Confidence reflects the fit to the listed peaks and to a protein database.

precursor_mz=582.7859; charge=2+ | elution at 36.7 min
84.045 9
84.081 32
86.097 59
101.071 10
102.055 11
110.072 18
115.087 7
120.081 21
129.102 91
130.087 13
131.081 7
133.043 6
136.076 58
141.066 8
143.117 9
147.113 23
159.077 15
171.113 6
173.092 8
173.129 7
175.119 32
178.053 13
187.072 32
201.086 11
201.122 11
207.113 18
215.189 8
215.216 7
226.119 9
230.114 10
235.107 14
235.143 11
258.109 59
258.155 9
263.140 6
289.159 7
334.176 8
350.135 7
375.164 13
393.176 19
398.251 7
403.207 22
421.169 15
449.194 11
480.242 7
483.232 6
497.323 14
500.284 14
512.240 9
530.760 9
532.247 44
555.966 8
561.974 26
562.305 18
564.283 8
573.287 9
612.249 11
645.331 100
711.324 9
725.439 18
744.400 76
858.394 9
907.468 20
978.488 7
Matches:
* ADAYVIENGGR 99%
Formula: C49H77N15O18; Calculated monoisotopic mass: 1163.5571 Da; Matched intensity: 56%; Bond coverage: 8 of 10; Taxon: Ectocarpus siliculosus; Measured neutral mass: 1163.557 Da; Order not shown by the fragments: A1-D2
Peak identities:
645.33 y6+
744.40 y7+
86.10 imm. L/I
258.11 b3+
136.08 imm. Y
532.25 y5+
175.12 y1+
187.07 b2+
403.21 y4+
907.47 y8+
393.18 a4+
207.11 int(AY-CO)
421.17 b4+
159.08 a2+
235.11 int(AY)
102.06 imm. E
235.14 int(YV-CO)
230.11 a3+
858.39 b8-H2O+
84.05 imm. E-H2O
334.18 int(AYV)
289.16 y3+
978.49 y9+
350.14 int(DAY)
263.14 int(YV)

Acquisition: Sample organism: Ectocarpus siliculosus. The sample: strain: Ec32; material: histones from isolated nuclei; extract: acid-extracted histones, SDS-PAGE gel band, protease digest. Protease for the digest: trypsin. MS instrument: Q Exactive HF-X | fragmentation: HCD.